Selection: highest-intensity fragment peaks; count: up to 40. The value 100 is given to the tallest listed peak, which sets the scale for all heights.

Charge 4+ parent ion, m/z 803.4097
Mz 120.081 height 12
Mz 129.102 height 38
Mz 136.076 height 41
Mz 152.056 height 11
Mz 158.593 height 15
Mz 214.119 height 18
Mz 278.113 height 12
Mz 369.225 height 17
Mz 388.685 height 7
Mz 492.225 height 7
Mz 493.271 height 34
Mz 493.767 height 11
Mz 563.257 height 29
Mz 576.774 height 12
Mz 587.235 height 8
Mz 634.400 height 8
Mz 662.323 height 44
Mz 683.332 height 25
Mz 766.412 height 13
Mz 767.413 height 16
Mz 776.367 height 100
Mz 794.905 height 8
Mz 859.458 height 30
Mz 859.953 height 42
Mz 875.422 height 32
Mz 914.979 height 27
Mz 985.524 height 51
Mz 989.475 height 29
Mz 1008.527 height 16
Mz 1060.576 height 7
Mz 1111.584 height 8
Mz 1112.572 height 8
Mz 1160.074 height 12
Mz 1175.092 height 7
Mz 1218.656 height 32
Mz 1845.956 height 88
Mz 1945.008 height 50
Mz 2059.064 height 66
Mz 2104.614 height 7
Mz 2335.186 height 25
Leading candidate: RGDYAVNVNYNVQNAGEKPLEISSFGQLK
Certainty: 0.90
Modified residues: none; Chemical formula: C141H220N40O46; Calculated mass: 3209.6105 Da; Precursor mass error: -0.3 ppm; Matched intensity: 77%; Backbone bonds with an ion: 13 of 28; Species: Escherichia coli; Observed mass: 3209.610 Da; Stretches of unproven order: R1-Y4, N14-K18, P19-L20, E21-I22, S23-K29
Annotated peaks: 120.081 [imm. F] | 129.102 [y1-H2O] | 136.076 [imm. Y] | 214.119 [internal VN] | 278.113 [internal NY] | 388.685 [b7(2+)] | 492.225 [b4] | 563.257 [b5] | 576.774 [b10(2+)] | 662.323 [b6] | 683.332 [b12(2+)] | 766.412 [y7] | 776.367 [b7] | 859.458 [y16(2+)] | 859.953 [y16(2+)+i] | 875.422 [b8] | 914.979 [y17-NH3(2+)] | 989.475 [b9] | 1008.527 [y9] | 1111.584 [y20(2+)] | 1160.074 [y21-NH3(2+)] | 1218.656 [y11] | 1845.956 [y17] | 1945.008 [y18] | 2059.064 [y19]

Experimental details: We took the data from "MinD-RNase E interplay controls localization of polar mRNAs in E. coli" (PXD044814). organism=Escherichia coli. Sample conditions: strain: chi1488 (minicell-producing); material: minicells (cell poles); extract: anti-GFP pull-down of MS2-GFP-bound RNA, on-bead tryptic digest. Cleaved with trypsin. What were the spectra measured on? Q Exactive Plus. These are deconvoluted peaks, so an ion of higher charge, the precursor included, can appear at its 1+ m/z.